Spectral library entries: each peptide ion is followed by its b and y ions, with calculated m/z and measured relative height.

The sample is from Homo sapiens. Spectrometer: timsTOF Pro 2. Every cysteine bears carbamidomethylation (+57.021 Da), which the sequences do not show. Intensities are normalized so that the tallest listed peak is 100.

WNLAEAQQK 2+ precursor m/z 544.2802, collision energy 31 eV
m_z 414.214 height 87 ann b3
m_z 474.267 height 100 ann y4
m_z 603.310 height 45 ann y5
m_z 674.347 height 49 ann y6
m_z 787.431 height 76 ann y7
m_z 901.474 height 62 ann y8

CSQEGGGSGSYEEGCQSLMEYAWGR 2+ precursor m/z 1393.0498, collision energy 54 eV
m_z 418.220 height 95 ann y3
m_z 489.257 height 100 ann y4
m_z 652.320 height 82 ann y5
m_z 781.363 height 85 ann y6
m_z 912.403 height 90 ann y7
m_z 1070.384 height 48 ann b11
m_z 1240.578 height 41 ann y10

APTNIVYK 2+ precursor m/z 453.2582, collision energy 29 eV
m_z 310.176 height 84 ann y2
m_z 384.188 height 22 ann b4
m_z 409.245 height 35 ann y3
m_z 497.272 height 34 ann b5
m_z 522.329 height 26 ann y4
m_z 596.340 height 24 ann b6
m_z 636.372 height 59 ann y5
m_z 737.419 height 100 ann y6
m_z 834.472 height 14 ann y7

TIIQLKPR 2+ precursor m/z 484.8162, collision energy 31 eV
m_z 328.223 height 15 ann b3
m_z 456.282 height 15 ann b4
m_z 513.351 height 40 ann y4
m_z 641.409 height 70 ann y5
m_z 754.493 height 100 ann y6
m_z 867.577 height 35 ann y7